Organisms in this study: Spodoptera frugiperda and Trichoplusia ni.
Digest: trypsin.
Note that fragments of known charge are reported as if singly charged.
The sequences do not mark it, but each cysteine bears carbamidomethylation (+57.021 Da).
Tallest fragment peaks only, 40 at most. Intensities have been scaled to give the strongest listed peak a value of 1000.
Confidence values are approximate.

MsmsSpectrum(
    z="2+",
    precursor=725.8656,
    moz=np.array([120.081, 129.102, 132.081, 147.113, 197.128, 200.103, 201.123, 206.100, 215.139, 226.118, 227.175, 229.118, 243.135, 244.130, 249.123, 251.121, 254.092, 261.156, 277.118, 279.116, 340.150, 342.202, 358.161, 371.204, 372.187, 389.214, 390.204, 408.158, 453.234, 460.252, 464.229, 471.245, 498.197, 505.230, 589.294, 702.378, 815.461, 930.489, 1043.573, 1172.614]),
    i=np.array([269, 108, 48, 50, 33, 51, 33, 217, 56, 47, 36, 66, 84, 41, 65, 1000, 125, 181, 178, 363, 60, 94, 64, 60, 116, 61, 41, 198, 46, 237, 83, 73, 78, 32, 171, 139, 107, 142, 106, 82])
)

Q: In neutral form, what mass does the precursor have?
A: Applying (m/z − 1.00728) × 2 yields 1449.717 Da.

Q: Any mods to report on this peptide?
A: No reportable modification.

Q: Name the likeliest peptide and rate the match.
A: MFELDLLEAQNK
How sure: secure, 99%
Other contenders: -

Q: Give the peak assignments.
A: y1+ 147.113, y2+ 261.156, y3+ 389.214, y4+ 460.252, y5+ 589.294, y6+ 702.378, y7+ 815.461, y8+ 930.489, y9+ 1043.573, y10+ 1172.614, b2+ 279.116, b3+ 408.158, y1-H2O+ 129.102, y2-NH3+ 244.130, y3-H2O+ 371.204, y3-NH3+ 372.187, a2+ 251.121, AQ internal 200.103, LD-CO internal 201.123, EL-CO internal 215.139, LL internal 227.175, LD internal 229.118, EL internal 243.135, FE-CO internal 249.123, FE internal 277.118, ELD-H2O internal 340.150, LDL internal 342.202, ELD internal 358.161, FEL internal 390.204, ELDL internal 471.245, FELD internal 505.230, imm. F 120.081

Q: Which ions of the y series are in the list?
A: y1, y2, y3, y4, y5, y6, y7, y8, y9 and y10.

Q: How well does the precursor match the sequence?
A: Calculation gives m/z 725.8660, hence an error of -0.5 ppm.

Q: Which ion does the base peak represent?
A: That's a2+ at m/z 251.121, in other words the first 2 residues (MF), charge 1+, minus CO.